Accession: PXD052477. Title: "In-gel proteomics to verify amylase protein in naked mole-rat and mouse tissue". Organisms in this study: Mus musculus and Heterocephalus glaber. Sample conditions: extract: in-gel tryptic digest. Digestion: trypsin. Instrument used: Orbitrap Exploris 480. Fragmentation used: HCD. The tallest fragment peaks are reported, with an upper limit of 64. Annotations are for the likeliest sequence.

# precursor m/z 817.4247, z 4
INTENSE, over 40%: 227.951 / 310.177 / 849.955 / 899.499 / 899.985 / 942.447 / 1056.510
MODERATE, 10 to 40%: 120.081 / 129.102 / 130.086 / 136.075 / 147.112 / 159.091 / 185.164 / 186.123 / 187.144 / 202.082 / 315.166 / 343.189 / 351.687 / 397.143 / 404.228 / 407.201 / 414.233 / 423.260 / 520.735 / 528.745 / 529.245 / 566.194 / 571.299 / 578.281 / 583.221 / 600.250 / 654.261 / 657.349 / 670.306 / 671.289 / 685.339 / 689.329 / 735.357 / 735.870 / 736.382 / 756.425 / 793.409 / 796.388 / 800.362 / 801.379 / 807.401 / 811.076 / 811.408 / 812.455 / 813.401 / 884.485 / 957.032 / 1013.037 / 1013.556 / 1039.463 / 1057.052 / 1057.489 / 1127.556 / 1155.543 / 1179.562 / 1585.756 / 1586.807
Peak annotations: 129.10 = y1-H2O, 130.09 = y1-NH3, 136.08 = imm(Y), 147.11 = y1, 159.09 = imm(W), 202.08 = internal SN, 310.18 = y2, 315.17 = internal SNL, 343.19 = b2, 407.20 = b6++, 414.23 = internal VSNL, 423.26 = y3, 528.75 = b8++, 529.25 = b8++ 13C, 571.30 = b4, 578.28 = b9++, 657.35 = y5, 670.31 = b11-NH3++, 685.34 = b5, 735.36 = b12++, 756.43 = y6, 793.41 = y13++, 796.39 = b6-NH3, 813.40 = b6, 849.96 = y14++, 884.49 = y7, 899.50 = y15++, 942.45 = b7, 1013.04 = y17++, 1039.46 = b8-NH3, 1127.56 = a9, 1155.54 = b9
Best match: WRVENQENVSNLVIDDTELKQVAYIYK
ID confidence: confident
Modifications: none
Monoisotopic mass: 3265.6619 Da
Share of listed intensity explained: 51%
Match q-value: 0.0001
Protein: Adenylyl cyclase-associated protein 1 (Cap1, P40124)
Species: Mus musculus
Neutral mass: 3265.670 Da
Order not shown by the fragments: W1-R2, V3-E4, N11-L12, D15-K20, A23-Y24